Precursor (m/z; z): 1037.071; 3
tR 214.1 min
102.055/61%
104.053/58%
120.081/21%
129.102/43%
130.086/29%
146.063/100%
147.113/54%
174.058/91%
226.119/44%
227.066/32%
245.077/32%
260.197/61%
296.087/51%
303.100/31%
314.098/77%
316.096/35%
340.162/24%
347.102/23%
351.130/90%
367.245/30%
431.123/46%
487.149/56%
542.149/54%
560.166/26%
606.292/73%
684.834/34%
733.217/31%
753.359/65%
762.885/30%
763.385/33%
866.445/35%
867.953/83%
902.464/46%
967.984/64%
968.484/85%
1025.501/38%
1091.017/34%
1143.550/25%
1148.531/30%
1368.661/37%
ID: (ac)-MEDS(ph)MDMDMS(ph)PLRPQNYLFGC(cam)ELK
Certainty: 99%
Explained intensity: 80% | Bond coverage: 11 of 23 | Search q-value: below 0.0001 | From protein: Nucleophosmin (NPM1, P06748) | Location: 1-24 | Protein's organism: Homo sapiens | Precursor neutral mass: 3108.191 Da
Peak assignments: 102.06 is imm. E; 104.05 is imm. M; 120.08 is imm. F; 129.10 is y1-H2O; 130.09 is y1-NH3; 146.06 is a1; 147.11 is y1; 174.06 is b1; 226.12 is int. PQ; 227.07 is int. ED-H2O; 245.08 is int. ED; 260.20 is y2; 303.10 is b2; 340.16 is int. PQN; 347.10 is int. GC(cam)E; 367.25 is int. PLR; 487.15 is b4-H3PO4; 606.29 is y5; 684.83 is y11^2; 733.22 is b6-H3PO4; 753.36 is y6; 762.89 is y12^2; 763.39 is y12^2 13C; 866.45 is y7; 867.95 is y14^2; 902.46 is y15-H3PO4^2; 967.98 is y16-H3PO4^2; 968.48 is y16-H3PO4^2 13C; 1025.50 is y17-H3PO4^2; 1091.02 is y18-H3PO4^2; 1143.55 is y9; 1148.53 is y19-H3PO4^2; 1368.66 is y11

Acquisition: Biological source: Homo sapiens. Conditions of this sample: health: multiple myeloma; strain: AMO-1; extract: phosphopeptide enrichment (Fe3+-IMAC). Enzyme: trypsin. Instrument = Q Exactive Plus; fragmentation = HCD.